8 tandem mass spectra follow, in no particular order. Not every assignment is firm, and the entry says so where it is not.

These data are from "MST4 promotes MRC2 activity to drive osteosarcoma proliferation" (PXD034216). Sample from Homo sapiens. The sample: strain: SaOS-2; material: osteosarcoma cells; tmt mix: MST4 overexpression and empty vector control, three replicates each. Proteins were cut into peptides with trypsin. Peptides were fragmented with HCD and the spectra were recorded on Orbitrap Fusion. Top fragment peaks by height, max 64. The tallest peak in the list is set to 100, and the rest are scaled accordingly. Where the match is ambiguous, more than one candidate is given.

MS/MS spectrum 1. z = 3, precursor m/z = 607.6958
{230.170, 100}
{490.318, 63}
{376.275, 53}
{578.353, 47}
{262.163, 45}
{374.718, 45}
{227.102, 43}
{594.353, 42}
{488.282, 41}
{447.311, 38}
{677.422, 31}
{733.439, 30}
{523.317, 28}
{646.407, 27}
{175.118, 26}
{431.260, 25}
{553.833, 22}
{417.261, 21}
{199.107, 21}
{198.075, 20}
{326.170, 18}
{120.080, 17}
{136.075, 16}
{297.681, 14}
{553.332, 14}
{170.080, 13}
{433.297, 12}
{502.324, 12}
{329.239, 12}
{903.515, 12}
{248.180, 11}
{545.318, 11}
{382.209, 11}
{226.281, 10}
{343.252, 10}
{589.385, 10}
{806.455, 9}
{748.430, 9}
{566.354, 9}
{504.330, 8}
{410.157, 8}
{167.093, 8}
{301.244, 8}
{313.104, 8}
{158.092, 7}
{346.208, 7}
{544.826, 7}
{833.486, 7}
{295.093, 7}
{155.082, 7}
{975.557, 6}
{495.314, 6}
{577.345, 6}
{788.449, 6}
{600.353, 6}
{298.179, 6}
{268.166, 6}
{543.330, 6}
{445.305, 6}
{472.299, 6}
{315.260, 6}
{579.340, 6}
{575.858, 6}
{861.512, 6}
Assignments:
- y1, 376.275
- y2, 433.297
- y3, 490.318
- y4, 589.385
- y5, 646.407
- y6, 733.439
- b1, 329.239
- b2, 523.317
- b2++, 262.163
- b3, 594.353
- b3++, 297.681
- b4++, 346.208
- b5, 748.430
- b5++, 374.718
- b6, 861.512
- b6++, 431.260
- b7, 975.557
- b7++, 488.282
- b8++, 544.826
- a1, 301.244
- a3, 566.354
- int. PG, 155.082
- int. PGL, 268.166
- int. PGLN, 382.209
- cleaved tag, 230.170
Candidate sequences:
1) [+229.1629]-VH[+57.0215]APGLNLSGVGGK[+229.1629]: probable, 90%
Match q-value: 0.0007 | Residues the ladder does not order: none

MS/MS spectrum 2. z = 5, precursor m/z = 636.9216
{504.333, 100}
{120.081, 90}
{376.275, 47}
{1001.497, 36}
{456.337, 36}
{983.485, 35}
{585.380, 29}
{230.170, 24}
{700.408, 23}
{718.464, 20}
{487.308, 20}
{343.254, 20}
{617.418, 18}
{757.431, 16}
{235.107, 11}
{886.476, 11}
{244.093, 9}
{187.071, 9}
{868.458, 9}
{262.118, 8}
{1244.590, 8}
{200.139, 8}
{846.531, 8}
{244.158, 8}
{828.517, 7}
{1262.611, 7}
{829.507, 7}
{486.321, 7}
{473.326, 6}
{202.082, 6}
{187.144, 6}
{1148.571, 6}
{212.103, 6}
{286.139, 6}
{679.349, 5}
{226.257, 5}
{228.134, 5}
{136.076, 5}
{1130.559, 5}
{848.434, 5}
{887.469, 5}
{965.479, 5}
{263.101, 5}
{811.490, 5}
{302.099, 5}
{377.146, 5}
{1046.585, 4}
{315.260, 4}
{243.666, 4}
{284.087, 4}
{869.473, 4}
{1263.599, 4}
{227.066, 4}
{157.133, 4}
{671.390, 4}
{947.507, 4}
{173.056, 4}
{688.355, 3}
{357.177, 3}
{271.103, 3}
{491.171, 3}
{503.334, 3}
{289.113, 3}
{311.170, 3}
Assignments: none
Candidate sequences: no peptide assigned

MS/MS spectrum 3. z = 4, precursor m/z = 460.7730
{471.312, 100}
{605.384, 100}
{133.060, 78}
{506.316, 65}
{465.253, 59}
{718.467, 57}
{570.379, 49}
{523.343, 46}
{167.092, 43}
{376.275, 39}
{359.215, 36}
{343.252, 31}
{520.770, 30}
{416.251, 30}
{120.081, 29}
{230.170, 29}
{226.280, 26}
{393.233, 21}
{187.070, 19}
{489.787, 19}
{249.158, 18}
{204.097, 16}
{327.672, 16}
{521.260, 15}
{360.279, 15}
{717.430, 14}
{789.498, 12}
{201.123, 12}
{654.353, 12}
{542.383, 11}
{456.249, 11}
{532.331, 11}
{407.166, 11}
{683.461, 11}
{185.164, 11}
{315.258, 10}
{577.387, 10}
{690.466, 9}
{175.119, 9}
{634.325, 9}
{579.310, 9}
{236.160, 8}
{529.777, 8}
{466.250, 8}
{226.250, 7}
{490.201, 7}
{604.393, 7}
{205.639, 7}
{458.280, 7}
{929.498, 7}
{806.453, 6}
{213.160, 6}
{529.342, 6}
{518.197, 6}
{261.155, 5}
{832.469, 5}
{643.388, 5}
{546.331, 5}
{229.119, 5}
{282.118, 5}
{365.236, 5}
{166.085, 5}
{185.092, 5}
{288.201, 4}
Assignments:
- y1, 376.275
- y2, 523.343
- y3++, 359.215
- y5, 929.498
- y5++, 465.253
- y6++, 529.777
- y7++, 579.310
- b1, 343.252
- b2, 471.312
- b3, 570.379
- b4, 683.461
- y2-NH3, 506.316
- y5-H2O++, 456.249
- y6-H2O++, 520.770
- y6-NH3++, 521.260
- a1, 315.258
- a3, 542.383
- int. VL-CO, 185.164
- int. VE-CO, 201.123
- int. VL, 213.160
- int. VE, 229.119
- int. PDH[+57.0215], 407.166
- Imm-F, 120.081
- cleaved tag, 230.170
Candidate sequences:
1) [+229.1629]-IQVLVEPDH[+57.0215]FK[+229.1629]: probable, 90%
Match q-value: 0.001 | Residues the ladder does not order: P7-D8

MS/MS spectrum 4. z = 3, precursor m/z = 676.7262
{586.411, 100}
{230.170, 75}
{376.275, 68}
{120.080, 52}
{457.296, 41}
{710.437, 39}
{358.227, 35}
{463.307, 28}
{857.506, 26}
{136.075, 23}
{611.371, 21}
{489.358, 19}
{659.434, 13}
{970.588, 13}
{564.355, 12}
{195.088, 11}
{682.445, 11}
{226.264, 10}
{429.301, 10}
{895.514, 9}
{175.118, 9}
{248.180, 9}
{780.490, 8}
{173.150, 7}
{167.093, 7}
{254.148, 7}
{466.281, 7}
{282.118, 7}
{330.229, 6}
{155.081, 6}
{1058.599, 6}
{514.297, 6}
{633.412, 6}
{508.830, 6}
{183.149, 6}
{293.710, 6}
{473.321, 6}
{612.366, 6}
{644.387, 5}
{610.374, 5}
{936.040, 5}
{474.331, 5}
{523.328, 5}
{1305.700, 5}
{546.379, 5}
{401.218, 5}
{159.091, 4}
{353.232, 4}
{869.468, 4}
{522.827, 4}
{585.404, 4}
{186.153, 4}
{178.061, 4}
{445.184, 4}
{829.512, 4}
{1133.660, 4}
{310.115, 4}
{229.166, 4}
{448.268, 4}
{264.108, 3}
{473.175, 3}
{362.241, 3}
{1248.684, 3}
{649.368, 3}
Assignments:
- y1, 376.275
- y2, 489.358
- y3, 586.411
- y3++, 293.710
- y4++, 362.241
- y5, 780.490
- y6, 895.514
- y6++, 448.268
- b1, 358.227
- b2, 457.296
- b4, 611.371
- b5, 710.437
- b6, 857.506
- b7, 970.588
- b8, 1133.660
- b9, 1248.684
- b10, 1305.700
- a1, 330.229
- a2, 429.301
- a5, 682.445
- a6, 829.512
- int. PG, 155.081
- int. GH-CO, 167.093
- int. GH, 195.088
- int. VPG, 254.148
- int. N[+0.9840]GH, 310.115
- int. PGVF, 401.218
- int. YN[+0.9840]GH, 473.175
- int. PGVFL, 514.297
- Imm-F, 120.080
- Imm-Y, 136.075
- cleaved tag, 230.170
Candidate sequences:
1) [+229.1629]-QVPGVFLYN[+0.9840]GHPIK[+229.1629]: secure, 99%
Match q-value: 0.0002 | Residues the ladder does not order: P3-G4

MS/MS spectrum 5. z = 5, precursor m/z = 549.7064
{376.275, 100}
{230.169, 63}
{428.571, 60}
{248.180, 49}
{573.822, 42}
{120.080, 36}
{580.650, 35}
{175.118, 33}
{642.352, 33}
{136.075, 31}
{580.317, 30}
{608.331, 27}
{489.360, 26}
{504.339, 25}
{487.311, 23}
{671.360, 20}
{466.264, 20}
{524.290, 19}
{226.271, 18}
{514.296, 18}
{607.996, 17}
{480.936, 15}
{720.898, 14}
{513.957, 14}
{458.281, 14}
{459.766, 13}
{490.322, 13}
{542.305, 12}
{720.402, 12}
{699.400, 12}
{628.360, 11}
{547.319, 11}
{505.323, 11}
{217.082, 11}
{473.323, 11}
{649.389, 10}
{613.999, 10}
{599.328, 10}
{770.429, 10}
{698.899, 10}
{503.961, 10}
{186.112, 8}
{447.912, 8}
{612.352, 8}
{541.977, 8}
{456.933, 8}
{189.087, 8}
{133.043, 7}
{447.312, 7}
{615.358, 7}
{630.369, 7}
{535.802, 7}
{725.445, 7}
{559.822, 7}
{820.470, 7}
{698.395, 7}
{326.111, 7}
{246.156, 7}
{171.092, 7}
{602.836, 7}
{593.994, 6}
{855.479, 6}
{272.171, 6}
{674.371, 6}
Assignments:
- y1, 376.275
- y2, 504.339
- y4, 720.402
- y10++, 674.371
- b4++, 459.766
- b5++, 524.290
- b6++, 573.822
- b7++, 642.352
- b7+++, 428.571
- b8++, 698.899
- b8+++, 466.264
- b9+++, 503.961
- b10+++, 541.977
- b11+++, 580.317
- b12+++, 613.999
- y2-NH3, 487.311
- y3-H2O, 615.358
- cleaved tag, 230.169
- b11+++ isotope, 580.650
- b8++ isotope, 699.400
Candidate sequences:
1) [+229.1629]-DK[+229.1629]TDEVHLLNDTLASEQK[+229.1629] as its M+1 isotope: probable, 95%
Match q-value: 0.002 | Residues the ladder does not order: D1-D4, L13-A14, S15-E16

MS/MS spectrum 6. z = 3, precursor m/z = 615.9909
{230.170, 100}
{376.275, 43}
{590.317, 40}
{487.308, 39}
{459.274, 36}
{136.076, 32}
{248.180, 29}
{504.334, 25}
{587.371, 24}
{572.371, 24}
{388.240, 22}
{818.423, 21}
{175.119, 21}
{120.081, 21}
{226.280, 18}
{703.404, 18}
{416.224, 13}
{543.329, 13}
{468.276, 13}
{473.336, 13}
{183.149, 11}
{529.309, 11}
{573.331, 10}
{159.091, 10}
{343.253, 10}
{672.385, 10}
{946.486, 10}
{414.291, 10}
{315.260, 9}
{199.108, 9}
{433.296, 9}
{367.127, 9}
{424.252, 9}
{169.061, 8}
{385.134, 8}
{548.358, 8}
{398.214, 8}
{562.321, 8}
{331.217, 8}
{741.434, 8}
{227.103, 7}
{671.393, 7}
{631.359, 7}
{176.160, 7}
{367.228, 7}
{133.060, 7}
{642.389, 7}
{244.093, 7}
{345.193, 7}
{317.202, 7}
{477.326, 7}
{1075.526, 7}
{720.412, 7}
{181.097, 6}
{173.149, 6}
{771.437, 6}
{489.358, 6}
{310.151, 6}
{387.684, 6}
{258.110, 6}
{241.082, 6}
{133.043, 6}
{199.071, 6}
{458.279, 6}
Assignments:
- y1, 175.119
- y3, 345.193
- y4, 416.224
- y5, 529.309
- y6, 642.389
- y7, 771.437
- b1, 331.217
- b2, 459.274
- b3, 590.317
- b4, 703.404
- b5, 818.423
- b6, 946.486
- b7, 1075.526
- y4-H2O, 398.214
- a3, 562.321
- cleaved tag, 230.170
Candidate sequences:
1) [+229.1629]-TQMLDQEELLAST[-18.0106]R: uncertain, 50%
2) [+229.1629]-TQMLDQEELLAS[-18.0106]TR: uncertain, 40%
Same sequence; the site is what is uncertain.

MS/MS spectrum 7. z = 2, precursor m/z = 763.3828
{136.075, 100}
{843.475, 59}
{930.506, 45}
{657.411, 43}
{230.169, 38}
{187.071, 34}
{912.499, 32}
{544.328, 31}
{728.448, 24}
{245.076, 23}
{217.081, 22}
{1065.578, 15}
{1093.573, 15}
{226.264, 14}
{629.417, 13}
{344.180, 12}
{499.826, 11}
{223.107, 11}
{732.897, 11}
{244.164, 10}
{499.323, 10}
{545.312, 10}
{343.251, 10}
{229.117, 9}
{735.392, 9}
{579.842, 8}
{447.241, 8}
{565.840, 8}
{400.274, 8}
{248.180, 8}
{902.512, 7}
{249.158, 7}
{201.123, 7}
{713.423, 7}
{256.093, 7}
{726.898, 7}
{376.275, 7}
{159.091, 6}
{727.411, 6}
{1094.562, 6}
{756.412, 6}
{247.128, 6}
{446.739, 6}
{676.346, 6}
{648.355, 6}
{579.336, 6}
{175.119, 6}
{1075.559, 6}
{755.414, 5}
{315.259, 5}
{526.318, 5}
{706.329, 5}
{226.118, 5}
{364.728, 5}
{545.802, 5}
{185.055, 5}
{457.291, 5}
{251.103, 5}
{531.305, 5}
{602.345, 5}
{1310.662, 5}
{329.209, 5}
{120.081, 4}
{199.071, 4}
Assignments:
- b1, 343.251
- b2, 400.274
- b3, 457.291
- b4, 544.328
- b5, 657.411
- b6, 728.448
- b7, 843.475
- b8, 930.506
- b9, 1093.573
- y2-H2O, 187.071
- b4-H2O, 526.318
- b8-H2O, 912.499
- b9-H2O, 1075.559
- a1, 315.259
- a5, 629.417
- a8, 902.512
- a9, 1065.578
- int. SL, 201.123
- int. DE-CO, 217.081
- int. SY-CO, 223.107
- int. LD, 229.117
- int. DE, 245.076
- int. SY, 251.103
- Imm-Y, 136.075
- cleaved tag, 230.169
Candidate sequences:
1) [+229.1629]-LGGSLADSYLDEG: secure, 99%
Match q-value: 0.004 | Residues the ladder does not order: L10-G13

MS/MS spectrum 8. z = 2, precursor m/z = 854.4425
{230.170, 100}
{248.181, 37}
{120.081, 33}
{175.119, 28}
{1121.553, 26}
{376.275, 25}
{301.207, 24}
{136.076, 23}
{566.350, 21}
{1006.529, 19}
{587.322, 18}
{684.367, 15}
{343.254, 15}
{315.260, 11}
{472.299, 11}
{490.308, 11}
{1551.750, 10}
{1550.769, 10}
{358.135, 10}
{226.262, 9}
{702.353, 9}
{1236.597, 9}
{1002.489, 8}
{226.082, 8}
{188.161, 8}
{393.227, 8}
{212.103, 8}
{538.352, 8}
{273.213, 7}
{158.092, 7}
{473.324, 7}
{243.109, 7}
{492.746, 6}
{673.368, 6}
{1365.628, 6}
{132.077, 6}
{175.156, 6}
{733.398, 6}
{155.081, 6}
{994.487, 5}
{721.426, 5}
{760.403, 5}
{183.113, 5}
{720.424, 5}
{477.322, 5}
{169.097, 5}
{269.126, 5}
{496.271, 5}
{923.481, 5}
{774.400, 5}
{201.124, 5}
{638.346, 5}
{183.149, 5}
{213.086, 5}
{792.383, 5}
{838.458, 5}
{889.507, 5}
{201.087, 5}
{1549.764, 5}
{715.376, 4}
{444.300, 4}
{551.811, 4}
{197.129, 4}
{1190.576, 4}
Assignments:
- y1, 175.119
- y3, 393.227
- y10, 1006.529
- y11, 1121.553
- y12, 1236.597
- y13, 1365.628
- b1, 343.254
- b2, 472.299
- b3, 587.322
- b4, 702.353
- b8, 1002.489
- y1-NH3, 158.092
- y7-NH3, 760.403
- a1, 315.260
- a2, 444.300
- Imm-F, 120.081
- cleaved tag, 230.170
Candidate sequences:
1) [+229.1629]-LEN[+0.9840]DGATALAEAFR: secure, 99%
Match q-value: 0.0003 | Residues the ladder does not order: G5-A8, L9-E11, A12-F13